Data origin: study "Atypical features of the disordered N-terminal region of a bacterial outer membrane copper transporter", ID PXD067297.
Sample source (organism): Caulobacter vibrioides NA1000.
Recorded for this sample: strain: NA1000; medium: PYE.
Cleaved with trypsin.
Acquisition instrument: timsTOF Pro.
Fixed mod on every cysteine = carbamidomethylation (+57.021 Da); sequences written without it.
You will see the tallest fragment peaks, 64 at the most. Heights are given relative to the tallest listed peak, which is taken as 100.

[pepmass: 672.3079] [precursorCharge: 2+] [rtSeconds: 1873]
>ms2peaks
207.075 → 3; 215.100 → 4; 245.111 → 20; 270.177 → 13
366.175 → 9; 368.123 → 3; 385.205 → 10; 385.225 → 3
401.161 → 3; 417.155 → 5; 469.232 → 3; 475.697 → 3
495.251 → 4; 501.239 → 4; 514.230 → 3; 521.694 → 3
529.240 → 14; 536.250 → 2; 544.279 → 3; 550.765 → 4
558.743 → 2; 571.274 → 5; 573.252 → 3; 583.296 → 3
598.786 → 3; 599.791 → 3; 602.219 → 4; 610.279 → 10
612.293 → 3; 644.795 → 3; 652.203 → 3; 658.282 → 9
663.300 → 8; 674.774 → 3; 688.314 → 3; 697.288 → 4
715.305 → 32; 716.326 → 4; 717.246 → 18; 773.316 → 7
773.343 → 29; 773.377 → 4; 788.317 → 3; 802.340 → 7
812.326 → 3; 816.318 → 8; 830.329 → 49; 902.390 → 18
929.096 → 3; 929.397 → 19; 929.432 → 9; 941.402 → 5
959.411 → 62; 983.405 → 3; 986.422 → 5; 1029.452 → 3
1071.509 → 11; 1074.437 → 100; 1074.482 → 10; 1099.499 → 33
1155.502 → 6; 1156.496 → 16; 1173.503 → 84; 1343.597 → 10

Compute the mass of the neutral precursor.
1342.601 Da; that is (m/z − 1.00728) times 2.

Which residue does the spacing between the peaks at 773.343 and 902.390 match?
The separation is 129.047, consistent with glutamate (E) at residue mass 129.043.

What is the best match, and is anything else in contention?
GIVDGEYDHLPE
Confidence in the match: confident, 99%

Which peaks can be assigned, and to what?
1074.437 = y9, 1173.503 = y10, 959.411 = y8, 1099.499 = b10, 773.343 = y6, 245.111 = y2, 902.390 = y7, 529.240 = int YDHL, 270.177 = b3, 1071.509 = a10, 385.205 = b4, 610.279 = y5, 366.175 = int DHL, 663.300 = precursor-H2O 2+, 1155.502 = y10-H2O, 571.274 = b6, 941.402 = y8-H2O, 986.422 = b9, 495.251 = y4, 215.100 = int VD, 716.326 = b7-H2O, 598.786 = b11 2+

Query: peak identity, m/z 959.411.
The annotation at m/z 959.411 is y8, which stands for the last 8 residues (GEYDHLPE), charge 1+.

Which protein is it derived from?
ATP synthase subunit beta (atpD, Q9A2V9), residues 505 to 516.

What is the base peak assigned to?
The m/z 1074.437 peak is y9, meaning the last 9 residues (DGEYDHLPE), charge 1+.

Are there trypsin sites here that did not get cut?
None present.